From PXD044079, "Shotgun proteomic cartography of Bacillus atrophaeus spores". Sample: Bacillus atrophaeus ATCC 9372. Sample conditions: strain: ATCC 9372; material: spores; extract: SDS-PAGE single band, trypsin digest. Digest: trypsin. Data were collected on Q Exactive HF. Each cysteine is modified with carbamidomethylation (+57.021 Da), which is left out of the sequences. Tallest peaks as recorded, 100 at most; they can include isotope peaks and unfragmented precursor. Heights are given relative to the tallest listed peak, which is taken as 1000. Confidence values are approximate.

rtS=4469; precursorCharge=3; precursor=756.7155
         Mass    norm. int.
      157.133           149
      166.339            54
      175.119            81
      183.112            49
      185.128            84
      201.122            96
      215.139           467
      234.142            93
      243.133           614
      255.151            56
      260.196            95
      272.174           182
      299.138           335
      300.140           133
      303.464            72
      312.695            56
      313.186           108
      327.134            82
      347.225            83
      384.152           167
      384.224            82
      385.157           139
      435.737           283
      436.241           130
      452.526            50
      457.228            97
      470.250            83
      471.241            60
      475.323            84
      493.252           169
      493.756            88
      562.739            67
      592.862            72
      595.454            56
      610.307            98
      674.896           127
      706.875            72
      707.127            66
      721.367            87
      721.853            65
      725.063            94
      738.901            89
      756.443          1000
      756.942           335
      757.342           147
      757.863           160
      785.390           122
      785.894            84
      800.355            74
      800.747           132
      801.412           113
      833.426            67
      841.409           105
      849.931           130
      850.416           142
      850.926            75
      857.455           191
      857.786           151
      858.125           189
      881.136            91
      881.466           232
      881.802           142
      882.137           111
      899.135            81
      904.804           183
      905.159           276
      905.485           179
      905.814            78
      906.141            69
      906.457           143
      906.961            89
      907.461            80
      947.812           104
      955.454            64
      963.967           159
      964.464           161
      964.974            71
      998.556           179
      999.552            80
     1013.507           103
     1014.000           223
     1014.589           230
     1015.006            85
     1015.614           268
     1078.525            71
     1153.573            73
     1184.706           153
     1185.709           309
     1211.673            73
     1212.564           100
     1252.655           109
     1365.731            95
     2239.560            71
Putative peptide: IEVDIEENDNVGTLHDKLSK
Confidence: near certain, 99%
Close rivals: none close
Modifications: none
Elemental formula: C96H158N26O37
Calculated mass: 2267.1281 Da
Share of listed intensity explained: 25%
Measured neutral mass: 2267.125 Da
Stretches of unproven order: I1-E2, E7-D9, N10-V11, G12-D16, S19-K20
Identified fragments: 234.142 y2+ +SK | 347.225 y3+ +L | 475.323 y4+ +K | 998.556 y9+ | 1211.673 y11+ +NV | 785.390 y14++ +END | 849.931 y15++ +E | 906.457 y16++ +I | 963.967 y17++ +D | 1013.507 y18++ +V | 243.133 b2+ +IE | 457.228 b4+ +VD | 841.409 y15-NH3++ | 955.454 y17-NH3++ | 215.139 a2+ | 785.894 y14++ isotope | 906.961 y16++ isotope | 907.461 y16++ 2nd isotope | 964.464 y17++ isotope | 964.974 y17++ 2nd isotope | 999.552 y9+ isotope | 1014.000 y18++ isotope